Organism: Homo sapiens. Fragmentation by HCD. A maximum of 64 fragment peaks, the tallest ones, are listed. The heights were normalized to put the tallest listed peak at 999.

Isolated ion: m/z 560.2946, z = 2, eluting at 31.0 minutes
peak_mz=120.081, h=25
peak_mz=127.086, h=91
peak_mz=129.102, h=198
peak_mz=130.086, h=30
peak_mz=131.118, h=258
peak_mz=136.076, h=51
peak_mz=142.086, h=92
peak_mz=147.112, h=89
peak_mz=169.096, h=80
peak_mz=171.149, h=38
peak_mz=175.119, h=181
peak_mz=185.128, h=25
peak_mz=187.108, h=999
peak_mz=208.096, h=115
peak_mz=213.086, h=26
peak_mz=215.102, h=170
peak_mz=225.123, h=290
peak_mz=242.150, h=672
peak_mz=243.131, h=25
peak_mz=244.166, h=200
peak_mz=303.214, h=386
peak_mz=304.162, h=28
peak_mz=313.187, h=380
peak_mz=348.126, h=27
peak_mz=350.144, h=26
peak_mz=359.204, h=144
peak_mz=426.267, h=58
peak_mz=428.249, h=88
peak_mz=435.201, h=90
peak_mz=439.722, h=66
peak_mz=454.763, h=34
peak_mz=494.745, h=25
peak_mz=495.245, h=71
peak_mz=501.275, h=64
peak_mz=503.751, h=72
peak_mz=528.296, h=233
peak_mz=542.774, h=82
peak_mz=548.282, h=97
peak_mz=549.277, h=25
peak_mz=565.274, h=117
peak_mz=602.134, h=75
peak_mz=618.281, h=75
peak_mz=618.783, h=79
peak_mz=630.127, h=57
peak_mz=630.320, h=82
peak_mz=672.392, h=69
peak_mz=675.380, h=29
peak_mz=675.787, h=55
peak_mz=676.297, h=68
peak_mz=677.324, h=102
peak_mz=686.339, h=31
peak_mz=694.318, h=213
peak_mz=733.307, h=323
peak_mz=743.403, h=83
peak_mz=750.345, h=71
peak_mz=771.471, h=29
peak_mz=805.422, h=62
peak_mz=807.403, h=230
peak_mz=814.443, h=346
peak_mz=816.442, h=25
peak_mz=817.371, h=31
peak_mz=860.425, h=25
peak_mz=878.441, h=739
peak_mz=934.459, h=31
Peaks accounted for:
* 878.441 = y7
* 242.150 = b2
* 303.214 = y2
* 313.187 = b3
* 814.443 = y7-CH4SO
* 225.123 = b2-NH3
* 528.296 = prec-CH4SO++
* 807.403 = y6
* 694.318 = y5
* 129.102 = y1-H2O
* 565.274 = y4
* 147.112 = y1
* 743.403 = y6-CH4SO
* 630.320 = y5-CH4SO
* 503.751 = y8++
* 495.245 = y8-NH3++
* 676.297 = y5-H2O
* 439.722 = y7++
* 501.275 = y4-CH4SO
* 426.267 = b4
* 817.371 = b7
* 130.086 = y1-NH3
* 860.425 = y7-H2O
* 494.745 = y8-H2O++
* 243.131 = internal LE
* 185.128 = internal AL
Leading candidate: LQALEM[Oxidation]DRK
Reliability: 99%
Molecular formula: C46H82N14O16S; Explained intensity: 53%; Backbone bonds with an ion: 7 of 8; Protein match: Spliceosome associated factor 3, U4/U6 recycling protein (SART3, Q15020); Protein positions: 760-768; Protein's organism: Homo sapiens; Measured neutral mass: 1118.575 Da